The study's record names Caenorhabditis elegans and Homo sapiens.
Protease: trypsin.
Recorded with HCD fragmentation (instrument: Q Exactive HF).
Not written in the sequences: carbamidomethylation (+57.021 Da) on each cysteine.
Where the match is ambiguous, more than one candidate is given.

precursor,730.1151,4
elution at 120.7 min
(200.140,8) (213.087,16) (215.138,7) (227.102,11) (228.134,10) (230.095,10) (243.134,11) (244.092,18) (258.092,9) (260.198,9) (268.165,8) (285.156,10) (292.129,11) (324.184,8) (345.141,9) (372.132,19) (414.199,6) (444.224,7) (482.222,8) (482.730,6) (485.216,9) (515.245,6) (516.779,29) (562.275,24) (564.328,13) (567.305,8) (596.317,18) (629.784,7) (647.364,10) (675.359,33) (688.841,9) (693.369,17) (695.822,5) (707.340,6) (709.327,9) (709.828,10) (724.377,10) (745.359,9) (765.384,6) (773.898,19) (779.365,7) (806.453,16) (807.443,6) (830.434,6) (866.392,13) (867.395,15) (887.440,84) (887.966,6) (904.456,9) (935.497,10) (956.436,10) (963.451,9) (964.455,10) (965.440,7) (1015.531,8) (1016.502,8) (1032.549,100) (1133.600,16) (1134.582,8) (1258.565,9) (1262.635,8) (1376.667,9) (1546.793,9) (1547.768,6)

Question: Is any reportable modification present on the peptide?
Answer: Negative.

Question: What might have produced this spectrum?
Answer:
1. YQNRIPDPCNIGLNETPEIENRFK 99%

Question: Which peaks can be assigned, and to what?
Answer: y4 = 564.328, y5 = 693.369, y6 = 806.453, y7 = 935.497, y8 = 1032.549, y8++ = 516.779, y9 = 1133.600, y9++ = 567.305, y10 = 1262.635, y11++ = 688.841, y13 = 1546.793, y13++ = 773.898, y14++ = 830.434, b2 = 292.129, b4 = 562.275, b5 = 675.359, b7 = 887.440, b7++ = 444.224, b10 = 1258.565, b10++ = 629.784, y8-NH3 = 1015.531, y13-NH3++ = 765.384, a5 = 647.364, internal NI-CO = 200.140, internal PD = 213.087, internal EI-CO = 215.138, internal PE = 227.102, internal NI = 228.134, internal PC-CO = 230.095, internal EI = 243.134, internal NE = 244.092, internal PC = 258.092, internal NIG = 285.156, internal NET = 345.141, internal PCN = 372.132, internal GLNE = 414.199, internal PCNI = 485.216